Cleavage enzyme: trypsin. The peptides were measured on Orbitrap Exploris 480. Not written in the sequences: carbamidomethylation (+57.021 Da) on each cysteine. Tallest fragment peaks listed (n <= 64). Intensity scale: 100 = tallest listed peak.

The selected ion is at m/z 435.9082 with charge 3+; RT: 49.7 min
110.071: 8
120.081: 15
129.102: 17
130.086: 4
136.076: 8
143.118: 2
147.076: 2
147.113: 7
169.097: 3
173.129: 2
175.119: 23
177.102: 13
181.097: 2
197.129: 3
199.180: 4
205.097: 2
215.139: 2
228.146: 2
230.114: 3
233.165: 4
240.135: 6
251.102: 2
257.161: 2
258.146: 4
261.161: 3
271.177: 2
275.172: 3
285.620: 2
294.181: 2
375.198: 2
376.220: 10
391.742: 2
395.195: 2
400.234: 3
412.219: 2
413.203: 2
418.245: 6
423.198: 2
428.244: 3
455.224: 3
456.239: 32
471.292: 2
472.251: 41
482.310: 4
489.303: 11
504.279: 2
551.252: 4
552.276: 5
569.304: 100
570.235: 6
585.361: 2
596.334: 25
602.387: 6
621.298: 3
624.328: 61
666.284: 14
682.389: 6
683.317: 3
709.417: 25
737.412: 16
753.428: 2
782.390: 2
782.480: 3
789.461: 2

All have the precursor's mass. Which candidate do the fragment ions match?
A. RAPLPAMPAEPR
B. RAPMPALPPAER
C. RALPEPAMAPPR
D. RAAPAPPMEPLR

B
Matched b and y ions by option: 5 for A, 10 for B, 2 for C and 3 for D.

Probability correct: 0.99
Peak labels:
175.119,y(1)
375.198,y(3)
472.251,y(4)
569.304,y(5)
682.389,y(6)
753.428,y(7)
228.146,b(2)
456.239,b(4)
624.328,b(6)
737.412,b(7)
455.224,y(4)-NH3
552.276,y(5)-NH3
428.244,a(4)
596.334,a(6)
709.417,a(7)
169.097,internal AP
395.195,internal PPAE